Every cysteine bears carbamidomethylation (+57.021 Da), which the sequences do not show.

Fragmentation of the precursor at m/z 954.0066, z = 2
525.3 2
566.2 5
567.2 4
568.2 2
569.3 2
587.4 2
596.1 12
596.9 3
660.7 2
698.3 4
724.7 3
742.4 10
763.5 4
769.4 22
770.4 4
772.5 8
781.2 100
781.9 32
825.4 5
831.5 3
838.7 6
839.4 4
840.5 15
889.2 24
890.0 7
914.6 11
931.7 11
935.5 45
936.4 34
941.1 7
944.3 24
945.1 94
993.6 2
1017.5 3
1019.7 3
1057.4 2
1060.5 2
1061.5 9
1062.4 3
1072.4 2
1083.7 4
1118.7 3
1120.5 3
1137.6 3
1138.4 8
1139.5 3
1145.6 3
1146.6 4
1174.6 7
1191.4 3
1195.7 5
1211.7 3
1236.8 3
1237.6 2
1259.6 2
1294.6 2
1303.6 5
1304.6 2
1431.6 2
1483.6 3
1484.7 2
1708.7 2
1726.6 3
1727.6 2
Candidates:
1. ETDLQELFR[+6.0201]PFGSISR[+6.0201] 99%
Elemental formula: C72[13C]12H131N23O27 | Theoretical neutral mass: 1905.9987 Da | Precursor error: -0.0 ppm | Intensity explained: 56% | Cleavages seen: 8 of 15 | Protein match: Eukaryotic translation initiation factor 3 subunit G (EIF3G, O75821) | Taxon: Homo sapiens | Neutral mass: 1905.999 Da
Assigned peaks: 781.2 y13++ | 945.1 precursor-H2O++ | 889.2 y15++ | 769.4 y7 | 596.1 y10++ | 931.7 y8 | 914.6 y8-NH3 | 1061.5 y9-NH3 | 772.5 y13-H2O++ | 1138.4 b9 | 1174.6 y10-NH3 | 1303.6 y11-NH3 | 698.3 b6-H2O | 770.4 y7 iso1 | 1139.5 b9 iso1 | 1726.6 b15 | 1120.5 b9-H2O | 1062.4 y9-NH3 iso1 | 1060.5 y9-H2O | 1708.7 b15-H2O | 1727.6 b15 iso1 | 1304.6 y11-NH3 iso1 | 587.4 b5 | 525.3 y5

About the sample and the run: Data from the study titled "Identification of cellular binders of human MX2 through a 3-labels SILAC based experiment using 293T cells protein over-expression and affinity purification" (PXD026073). Organism of origin: Homo sapiens. Conditions of this sample: strain: 293T; material: cell lysate; extract: streptavidin affinity purification. Enzymatic digestion was performed using trypsin. The peptides were measured on LTQ Orbitrap Velos. MS2 resolution: low (0.5 m/z tolerance).